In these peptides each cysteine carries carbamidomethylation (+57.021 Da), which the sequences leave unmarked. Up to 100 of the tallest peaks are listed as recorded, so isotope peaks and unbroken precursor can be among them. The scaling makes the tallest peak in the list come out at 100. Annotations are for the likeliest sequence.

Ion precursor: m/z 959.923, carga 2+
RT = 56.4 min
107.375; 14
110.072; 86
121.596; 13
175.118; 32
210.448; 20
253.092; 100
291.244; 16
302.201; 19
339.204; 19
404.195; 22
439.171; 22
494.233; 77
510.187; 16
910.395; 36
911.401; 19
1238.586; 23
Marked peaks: 110.07 (imm(H)), 175.12 (y1), 253.09 (b2), 439.17 (b3), 494.23 (y4), 910.40 (y8), 911.40 (y8 iso1), 1238.59 (y11)
Interpretation: HDWQNTVQPGFDGFDR [0.90]
Formula: C85H115N25O27
Theoretical neutral mass: 1917.8394 Da
Matched intensity: 74%
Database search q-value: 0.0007
Organism: Phaeodactylum tricornutum
Neutral mass: 1917.831 Da
Residues whose order the peaks leave open: H1-D2, Q4-N5, T6-Q8, P9-D12, G13-D15

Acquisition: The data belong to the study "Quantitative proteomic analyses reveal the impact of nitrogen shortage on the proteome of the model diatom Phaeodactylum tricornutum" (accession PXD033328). organism=Phaeodactylum tricornutum. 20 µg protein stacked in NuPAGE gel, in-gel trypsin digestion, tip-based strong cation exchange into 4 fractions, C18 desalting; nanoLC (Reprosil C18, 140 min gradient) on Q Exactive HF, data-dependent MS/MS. The sample: strain: Pt1 CCMP2561; material: cells; time: 7 days. Digestion: trypsin. How were the spectra acquired? On Q Exactive HF, using HCD.